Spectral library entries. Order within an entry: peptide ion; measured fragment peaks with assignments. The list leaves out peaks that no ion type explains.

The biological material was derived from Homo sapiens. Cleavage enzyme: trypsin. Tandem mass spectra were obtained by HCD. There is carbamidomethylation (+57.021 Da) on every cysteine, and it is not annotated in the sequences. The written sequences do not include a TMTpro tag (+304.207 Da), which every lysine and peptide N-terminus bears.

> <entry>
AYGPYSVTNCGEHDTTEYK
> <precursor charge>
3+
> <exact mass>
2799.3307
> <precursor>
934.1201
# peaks
110.071 : 99 "imm(H)"
253.093 : 22 "internal-HD"
305.216 : 27 "tag ion"
347.101 : 11 "internal-CGE"
348.258 : 24 "a1"
376.252 : 96 "b1"
451.322 : 69 "y1"
511.320 : 10 "a2"
539.315 : 69 "b2"
596.337 : 100 "b3"
599.307 : 30 "y7 2+"
614.384 : 74 "y2"
743.425 : 47 "y3"
772.350 : 14 "y10 2+"
828.459 : 23 "a5"
844.475 : 54 "y4"
856.452 : 57 "b5"
879.903 : 23 "y12 2+"
915.491 : 19 "a6"
925.477 : 24 "b6-H2O"
928.114 : 20 "parent-H2O 3+"
928.421 : 43 "b14 2+"
943.485 : 60 "b6"
945.521 : 63 "y5"
1014.558 : 12 "a7"
1024.542 : 21 "b7-H2O"
1042.549 : 47 "b7"
1060.547 : 72 "y6"
1085.476 : 13 "b17-NH3 2+"
1094.485 : 12 "y16-NH3 2+"
1143.606 : 23 "b8"
1197.603 : 32 "y7"
1257.648 : 17 "b9"
1383.681 : 19 "y9"
1603.746 : 21 "b12"
Chance of being right: 99%

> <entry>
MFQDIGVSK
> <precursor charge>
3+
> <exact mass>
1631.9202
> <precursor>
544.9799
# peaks
120.081 : 25 "imm(F)"
157.097 : 4 "internal-GV"
171.113 : 1 "internal-IG"
187.107 : 2 "internal-VS"
201.123 : 9 "internal-DI-CO"
229.118 : 2 "internal-DI"
244.092 : 7 "internal-QD"
244.129 : 2 "internal-GVS"
269.680 : 2 "y2 2+"
276.134 : 4 "internal-FQ"
286.139 : 2 "internal-DIG"
305.215 : 8 "tag ion"
391.161 : 5 "internal-FQD"
408.260 : 7 "a1"
436.255 : 58 "b1"
451.320 : 24 "y1"
520.342 : 2 "y2-H2O"
538.352 : 80 "y2"
555.328 : 5 "a2"
583.323 : 33 "b2"
637.419 : 8 "y3"
676.426 : 2 "y4-H2O"
683.385 : 3 "a3"
694.441 : 37 "y4"
711.381 : 14 "b3"
809.379 : 4 "b4-NH3"
826.407 : 100 "b4"
911.496 : 2 "a5"
939.491 : 5 "b5"
996.513 : 18 "b6"
Chance of being right: 99%

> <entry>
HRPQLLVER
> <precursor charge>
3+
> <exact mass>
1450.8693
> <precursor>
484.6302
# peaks
110.071 : 26 "imm(H)"
112.087 : 19 "imm(R-NH3)"
157.108 : 5 "y1-H2O"
158.092 : 14 "y1-NH3"
175.119 : 100 "y1"
226.118 : 14 "internal-PQ"
287.135 : 8 "y2-NH3"
291.178 : 10 "b2-NH3 2+"
299.691 : 5 "b2 2+"
304.161 : 6 "y2"
305.215 : 6 "tag ion"
339.202 : 8 "internal-PQL"
403.229 : 10 "y3"
403.734 : 10 "b4-NH3 2+"
412.246 : 7 "b4 2+"
427.758 : 4 "y7 2+"
442.275 : 7 "b1"
452.285 : 9 "internal-PQLL"
460.277 : 4 "b5-NH3 2+"
468.789 : 11 "b5 2+"
497.295 : 4 "y8-NH3 2+"
505.807 : 5 "y8 2+"
516.312 : 14 "y4"
525.331 : 24 "b6 2+"
574.867 : 9 "b7 2+"
581.349 : 13 "b2-NH3"
629.397 : 16 "y5"
740.429 : 8 "y6-NH3"
757.454 : 9 "y6"
837.485 : 6 "y7-NH3"
854.506 : 94 "y7"
993.582 : 18 "y8-NH3"
Chance of being right: 99%